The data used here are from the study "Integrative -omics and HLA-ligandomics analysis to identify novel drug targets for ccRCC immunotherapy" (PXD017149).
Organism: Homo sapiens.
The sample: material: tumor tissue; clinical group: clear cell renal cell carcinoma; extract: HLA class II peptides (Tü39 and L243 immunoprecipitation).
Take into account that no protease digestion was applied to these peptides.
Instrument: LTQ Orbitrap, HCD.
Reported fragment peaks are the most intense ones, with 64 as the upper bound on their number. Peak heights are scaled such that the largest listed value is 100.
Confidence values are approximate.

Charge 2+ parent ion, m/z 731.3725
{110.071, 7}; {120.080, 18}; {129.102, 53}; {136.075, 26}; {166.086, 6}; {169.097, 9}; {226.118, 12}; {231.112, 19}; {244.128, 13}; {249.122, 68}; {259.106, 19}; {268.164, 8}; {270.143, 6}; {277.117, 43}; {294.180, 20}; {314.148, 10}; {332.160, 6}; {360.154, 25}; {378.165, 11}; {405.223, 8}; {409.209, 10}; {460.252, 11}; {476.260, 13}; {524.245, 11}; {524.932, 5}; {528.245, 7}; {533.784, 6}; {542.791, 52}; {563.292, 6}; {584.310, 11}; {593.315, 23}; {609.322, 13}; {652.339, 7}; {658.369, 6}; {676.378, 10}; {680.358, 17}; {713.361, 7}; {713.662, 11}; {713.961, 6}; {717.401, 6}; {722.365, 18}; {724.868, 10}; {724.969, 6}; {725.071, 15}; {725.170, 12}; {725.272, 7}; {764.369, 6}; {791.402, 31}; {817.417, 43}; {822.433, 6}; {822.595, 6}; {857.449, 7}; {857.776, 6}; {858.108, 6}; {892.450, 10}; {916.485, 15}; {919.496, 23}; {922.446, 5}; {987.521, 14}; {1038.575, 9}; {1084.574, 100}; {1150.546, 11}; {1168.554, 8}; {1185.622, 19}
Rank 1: EFTPAVHASLDKF (confident, 99%)
PTMs: none | Formula: C68H100N16O20 | Calculated monoisotopic mass: 1460.7300 Da | Precursor mass error: +0.3 ppm | Bonds covered: 10 of 12 | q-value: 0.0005 | Species: Homo sapiens | Residues the ladder does not order: E1-F2, S9-L10
Interpreted peaks:
mz,ion
110.071,Imm-H
120.080,Imm-F
166.086,y1
169.097,int. PA
244.128,int. DK
249.122,a2
259.106,b2-H2O
268.164,int. PAV
270.143,int. TPA
277.117,b2
294.180,y2
360.154,b3-H2O
378.165,b3
405.223,int. PAVH
409.209,y3
476.260,int. PAVHA
528.245,b5-H2O
533.784,y10-H2O++
542.791,y10++
563.292,int. PAVHAS
584.310,y11-H2O++
593.315,y11++
609.322,y5
680.358,y6
722.365,precursor-H2O++
764.369,b7-H2O
817.417,y7
916.485,y8
922.446,b9-H2O
987.521,y9
1084.574,y10
1150.546,b11-H2O
1168.554,b11
1185.622,y11